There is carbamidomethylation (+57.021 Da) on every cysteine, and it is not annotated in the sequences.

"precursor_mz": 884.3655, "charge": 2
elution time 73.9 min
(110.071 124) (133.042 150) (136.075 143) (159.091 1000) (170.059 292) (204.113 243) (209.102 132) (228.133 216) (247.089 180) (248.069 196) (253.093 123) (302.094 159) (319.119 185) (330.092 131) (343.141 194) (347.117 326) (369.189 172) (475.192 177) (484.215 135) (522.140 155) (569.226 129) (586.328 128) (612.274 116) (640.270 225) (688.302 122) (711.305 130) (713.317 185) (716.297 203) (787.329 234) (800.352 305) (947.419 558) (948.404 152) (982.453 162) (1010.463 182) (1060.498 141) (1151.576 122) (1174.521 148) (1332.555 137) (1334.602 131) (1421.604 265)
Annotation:
- 369.189: y4
- 484.215: y5
- 612.274: y6
- 713.317: y7
- 800.352: y8
- 947.419: y9
- 1060.498: y10
- 1421.604: y13
- 711.305: y13++
- 347.117: b2
- 319.119: a2
- 209.102: int HA
- 228.133: int NI
- 248.069: int CS
- 253.093: int DH
- 522.140: int CSCN
- 110.071: immonium H
- 133.042: immonium C(cam)
- 159.091: immonium W
Match: WCSCNIFSTQDHAAA [very strong, 99%]
Mods: only the fixed ones; Chemical formula: C74H106N22O25S2; Calculated monoisotopic mass: 1766.7141 Da; Precursor mass error: +1.3 ppm; Observed mass: 1766.716 Da; Order not shown by the fragments: W1-C2, S3-N5, H12-A15

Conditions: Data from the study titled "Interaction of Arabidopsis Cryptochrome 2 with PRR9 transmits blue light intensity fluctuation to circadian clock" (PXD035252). Origin (species): Arabidopsis thaliana. Recorded for this sample: genotype: PRR9:PRR9-GFP transgenic; material: seedlings; treatment: blue light 40 µmol m-2 s-1; time: 5 h blue light from ZT0 (ZT5); medium: MS medium with 3% sucrose; extract: GFP-Trap immunoprecipitation of PRR9-GFP, on-bead trypsin digest. Enzymatic digestion was performed using trypsin. Precursors were fragmented using HCD; instrument: Orbitrap Fusion Lumos.